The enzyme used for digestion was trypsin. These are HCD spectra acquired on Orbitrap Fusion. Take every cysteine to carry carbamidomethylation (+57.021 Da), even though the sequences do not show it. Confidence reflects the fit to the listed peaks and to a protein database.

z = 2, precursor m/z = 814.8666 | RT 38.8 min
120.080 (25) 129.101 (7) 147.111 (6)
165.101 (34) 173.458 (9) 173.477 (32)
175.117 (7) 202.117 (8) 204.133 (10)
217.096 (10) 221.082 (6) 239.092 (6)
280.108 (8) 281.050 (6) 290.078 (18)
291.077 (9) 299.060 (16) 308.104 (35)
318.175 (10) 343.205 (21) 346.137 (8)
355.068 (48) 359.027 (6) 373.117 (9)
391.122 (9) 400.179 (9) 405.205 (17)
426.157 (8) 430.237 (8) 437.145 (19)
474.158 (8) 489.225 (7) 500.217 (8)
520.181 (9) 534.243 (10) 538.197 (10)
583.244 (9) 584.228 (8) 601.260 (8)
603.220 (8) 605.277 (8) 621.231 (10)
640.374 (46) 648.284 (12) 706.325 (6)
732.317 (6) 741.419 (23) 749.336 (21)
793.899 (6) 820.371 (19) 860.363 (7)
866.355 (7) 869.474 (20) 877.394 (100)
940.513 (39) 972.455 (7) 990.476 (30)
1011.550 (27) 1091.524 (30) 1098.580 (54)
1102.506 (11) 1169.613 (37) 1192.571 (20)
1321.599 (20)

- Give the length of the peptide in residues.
  It contains 15 residues.

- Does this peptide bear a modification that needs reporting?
  None to report.

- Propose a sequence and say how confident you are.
  FCETTIGATNESNGK
Assignment confidence: 99%

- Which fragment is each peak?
  147.111 → y1
204.133 → y2
318.175 → y3
405.205 → y4
534.243 → y5
648.284 → y6
749.336 → y7
820.371 → y8
877.394 → y9
990.476 → y10
1091.524 → y11
1192.571 → y12
1321.599 → y13
308.104 → b2
437.145 → b3
538.197 → b4
129.101 → y1-H2O
732.317 → y7-NH3
860.363 → y9-NH3
520.181 → b4-H2O
621.231 → b5-H2O
280.108 → a2
290.078 → internal CE
373.117 → internal CET-H2O
391.122 → internal CET
120.080 → imm(F)